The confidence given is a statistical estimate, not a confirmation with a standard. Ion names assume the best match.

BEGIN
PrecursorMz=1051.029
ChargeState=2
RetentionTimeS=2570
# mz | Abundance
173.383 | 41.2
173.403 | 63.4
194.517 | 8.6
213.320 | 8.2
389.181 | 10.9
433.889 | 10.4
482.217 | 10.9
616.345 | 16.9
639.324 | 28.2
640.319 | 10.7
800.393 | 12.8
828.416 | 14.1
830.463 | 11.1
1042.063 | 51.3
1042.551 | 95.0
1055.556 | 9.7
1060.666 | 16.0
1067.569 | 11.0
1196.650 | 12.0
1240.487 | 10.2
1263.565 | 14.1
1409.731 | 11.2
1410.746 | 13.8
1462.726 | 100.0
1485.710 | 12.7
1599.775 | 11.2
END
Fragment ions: 616.35 y6 | 828.42 y8 | 1055.56 y10 | 1462.73 y13 | 1599.78 y14 | 800.39 y14++ | 389.18 b3 | 639.32 b5 | 1485.71 b12
Top hit: TTWLHPFYNLPDVGIGDR
ID confidence: fairly high, 90%
Mods: none; Elemental formula: C98H141N25O27; Theoretical neutral mass: 2100.0429 Da; Bond coverage: 6 of 17; From protein: Sortase family protein (FEAC_29100, A0A0D8FPY8); Residues: 119-136; Precursor neutral mass: 2100.043 Da; Order not shown by the fragments: T1-W3, P6-Y8, N9-L10, P11-D12, V13-R18

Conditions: The specimen is from Ferrimicrobium acidiphilum DSM 19497. Recorded for this sample: run type: fraction series; strain: DSM 19497; material: cells; fraction: basic reverse phase fraction 03. Cleavage enzyme: trypsin. Mass spectrometer Orbitrap Fusion, fragmentation HCD.